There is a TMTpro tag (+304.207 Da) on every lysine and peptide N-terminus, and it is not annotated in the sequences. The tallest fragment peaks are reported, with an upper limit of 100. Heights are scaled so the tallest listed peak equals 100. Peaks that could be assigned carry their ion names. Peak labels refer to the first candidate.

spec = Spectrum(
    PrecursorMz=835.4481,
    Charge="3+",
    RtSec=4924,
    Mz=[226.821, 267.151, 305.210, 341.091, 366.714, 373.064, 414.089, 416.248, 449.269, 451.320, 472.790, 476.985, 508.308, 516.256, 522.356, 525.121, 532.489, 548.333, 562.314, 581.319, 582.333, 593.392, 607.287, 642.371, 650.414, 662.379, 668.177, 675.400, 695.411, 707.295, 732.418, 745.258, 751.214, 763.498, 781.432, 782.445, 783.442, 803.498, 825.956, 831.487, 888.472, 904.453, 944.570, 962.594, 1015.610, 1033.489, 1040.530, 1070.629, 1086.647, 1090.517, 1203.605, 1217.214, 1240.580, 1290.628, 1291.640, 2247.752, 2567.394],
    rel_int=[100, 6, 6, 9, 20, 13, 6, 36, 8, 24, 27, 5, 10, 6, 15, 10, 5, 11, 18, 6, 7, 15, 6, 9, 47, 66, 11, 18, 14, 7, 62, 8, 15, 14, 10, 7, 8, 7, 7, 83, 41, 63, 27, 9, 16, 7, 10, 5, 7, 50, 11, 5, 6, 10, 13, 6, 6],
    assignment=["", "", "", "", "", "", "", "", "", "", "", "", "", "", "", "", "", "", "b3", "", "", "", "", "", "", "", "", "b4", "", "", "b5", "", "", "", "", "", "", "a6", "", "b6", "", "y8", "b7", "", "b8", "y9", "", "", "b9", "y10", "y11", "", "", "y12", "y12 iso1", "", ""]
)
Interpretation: GEAIGVIAAQSIGEPGTQ(deam)LTMR (0.90)
Modifications: deamidation on Q18 | Molecular formula: C101[13C]7H183N27[15N]2O36S | Monoisotopic mass: 2503.3277 Da | Share of listed intensity explained: 37% | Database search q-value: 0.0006 | Stretches of unproven order: G1-A3, P15-R22

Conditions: The peptides result from digestion with trypsin. The instrument was Orbitrap Fusion Lumos.